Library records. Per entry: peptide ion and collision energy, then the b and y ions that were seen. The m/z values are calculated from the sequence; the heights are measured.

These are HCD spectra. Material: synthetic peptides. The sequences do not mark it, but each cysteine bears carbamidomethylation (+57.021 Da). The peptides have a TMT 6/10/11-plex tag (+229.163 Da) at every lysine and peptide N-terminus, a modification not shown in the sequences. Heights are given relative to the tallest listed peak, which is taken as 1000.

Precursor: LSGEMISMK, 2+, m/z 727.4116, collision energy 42
343.254  730 <b1>;
376.276  850 <y1>;
430.286  310 <b2>;
487.308  200 <b3>;
507.316  360 <y2>;
594.348  650 <y3>;
616.350  1000 <b4>;
707.432  170 <y4>;
747.391  620 <b5>;
838.473  110 <y5>;
860.475  200 <b6>;
947.507  130 <b7>;
967.515  30 <y6>;
1024.537  70 <y7>;
1078.547  20 <b8>;
1111.569  100 <y8>

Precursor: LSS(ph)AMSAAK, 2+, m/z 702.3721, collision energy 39
343.254  920 <b1>;
376.276  1000 <y1>;
430.286  300 <b2>;
447.313  500 <y2>;
518.350  280 <y3>;
605.382  440 <y4>;
736.422  210 <y5>;
807.460  210 <y6>

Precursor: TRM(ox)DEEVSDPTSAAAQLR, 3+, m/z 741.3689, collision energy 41
175.119  210 <y1>;
244.163  70 <b2^2+>;
288.203  40 <y2>;
331.218  30 <b1>;
375.194  80 <b4^2+>;
416.262  40 <y3>;
439.716  30 <b5^2+>;
457.756  30 <y9^2+>;
487.299  120 <y4>;
504.237  100 <b6^2+>;
553.771  20 <b7^2+>;
558.336  180 <y5>;
629.373  180 <y6>;
654.801  180 <b9^2+>;
716.405  450 <y7>;
817.453  260 <y8>;
914.505  1000 <y9>;
1029.532  40 <y10>;
1116.564  60 <y11>;
1215.633  20 <y12>

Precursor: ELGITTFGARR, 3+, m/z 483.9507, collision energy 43
175.119  790 <y1>;
201.632  20 <y3^2+>;
230.143  50 <y4^2+>;
303.677  110 <y5^2+>;
331.220  160 <y2>;
354.201  60 <y6^2+>;
359.213  430 <b1>;
402.257  10 <y3>;
404.725  60 <y7^2+>;
459.279  90 <y4>;
461.267  10 <y8^2+>;
472.297  250 <b2>;
489.778  40 <y9^2+>;
529.318  1000 <b3>;
546.320  90 <y10^2+>;
606.347  50 <y5>;
638.367  10 <b10^2+>;
642.402  160 <b4>;
707.395  30 <y6>;
743.450  50 <b5>;
808.442  30 <y7>;
844.498  10 <b6>

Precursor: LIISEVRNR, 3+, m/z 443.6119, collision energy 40
175.119  300 <y1>;
223.135  30 <y3^2+>;
272.669  620 <y4^2+>;
289.162  180 <y2>;
337.191  20 <y5^2+>;
343.254  1000 <b1>;
380.707  40 <y6^2+>;
437.249  80 <y7^2+>;
445.263  20 <y3>;
456.338  860 <b2>;
493.791  150 <y8^2+>;
520.837  20 <b7^2+>;
544.331  40 <y4>;
569.422  220 <b3>;
577.858  30 <b8^2+>;
656.454  120 <b4>;
673.374  20 <y5>;
760.406  110 <y6>;
785.497  80 <b5>;
873.490  70 <y7>;
884.565  10 <b6>;
986.574  30 <y8>

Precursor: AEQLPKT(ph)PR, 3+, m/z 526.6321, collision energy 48
175.119  630 <y1>;
272.172  1000 <y2>;
301.207  240 <b1>;
430.250  450 <b2>;
558.308  670 <b3>;
563.355  60 <b6^2+>;
671.393  250 <b4>;
768.445  10 <b5>

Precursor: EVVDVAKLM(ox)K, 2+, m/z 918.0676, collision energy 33
359.213  680 <b1>;
376.276  680 <y1>;
458.281  600 <b2>;
523.311  150 <y2>;
557.350  400 <b3>;
582.383  390 <y6^2+>;
600.374  80 <b7^2+>;
636.395  110 <y3>;
639.896  50 <y7^2+>;
656.916  190 <b8^2+>;
672.377  1000 <b4>;
689.431  60 <y8^2+>;
738.965  140 <y9^2+>;
771.445  300 <b5>;
842.482  280 <b6>;
993.653  110 <y4>;
1064.690  110 <y5>;
1163.759  280 <y6>;
1199.740  190 <b7>;
1278.786  120 <y7>;
1312.824  150 <b8>

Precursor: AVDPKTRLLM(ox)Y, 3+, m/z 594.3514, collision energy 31
182.081  11 <y1>;
301.207  33 <b1>;
329.117  22 <y2>;
400.276  33 <b2>;
485.310  66 <b5^2+>;
515.303  1000 <b3>;
633.876  868 <y8^2+>;
740.923  11 <y10^2+>

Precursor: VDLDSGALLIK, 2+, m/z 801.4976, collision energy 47
329.239  370 <b1>;
376.276  590 <y1>;
444.266  1000 <b2>;
489.360  220 <y2>;
557.350  100 <b3>;
602.444  100 <y3>;
672.377  400 <b4>;
715.528  40 <y4>;
759.409  100 <b5>;
786.565  10 <y5>;
816.430  320 <b6>;
843.586  10 <y6>;
887.467  360 <b7>;
930.619  30 <y7>;
1000.551  130 <b8>;
1113.635  40 <b9>

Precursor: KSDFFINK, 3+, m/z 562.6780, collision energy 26
294.218  30 <b1^2+>;
302.205  10 <y3^2+>;
337.734  30 <b2^2+>;
376.276  60 <y1>;
395.247  1000 <b3^2+>;
468.781  130 <b4^2+>;
490.319  240 <y2>;
542.316  320 <b5^2+>;
598.858  220 <b6^2+>;
603.403  150 <y3>;
655.879  60 <b7^2+>;
750.471  70 <y4>;
789.487  30 <b3>;
897.540  320 <y5>;
936.555  10 <b4>;
1012.567  10 <y6>;
1083.624  20 <b5>

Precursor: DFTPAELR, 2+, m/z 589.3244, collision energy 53
175.119  780 <y1>;
288.203  520 <y2>;
345.197  1000 <b1>;
417.246  10 <y3>;
488.283  10 <y4>;
492.266  250 <b2>;
585.336  90 <y5>;
593.313  250 <b3>;
690.366  10 <b4>;
761.403  30 <b5>;
833.452  70 <y7>

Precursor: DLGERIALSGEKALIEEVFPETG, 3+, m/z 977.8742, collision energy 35
177.087  180 <y2>;
306.130  66 <y3>;
345.197  180 <b1>;
400.727  66 <b5^2+>;
403.182  820 <y4>;
458.281  33 <b2>;
492.787  16 <b7^2+>;
515.303  16 <b3>;
549.329  16 <b8^2+>;
550.251  197 <y5>;
592.845  16 <b9^2+>;
644.345  49 <b4>;
685.878  66 <b11^2+>;
800.446  16 <b5>;
864.506  115 <b12^2+>;
900.025  213 <b13^2+>;
913.530  49 <b6>;
956.567  344 <b14^2+>;
984.568  16 <b7>;
1013.109  246 <b15^2+>;
1077.630  377 <b16^2+>;
1097.652  16 <b8>;
1142.152  1000 <b17^2+>;
1191.686  394 <b18^2+>;
1265.220  213 <b19^2+>;
1370.748  49 <b11>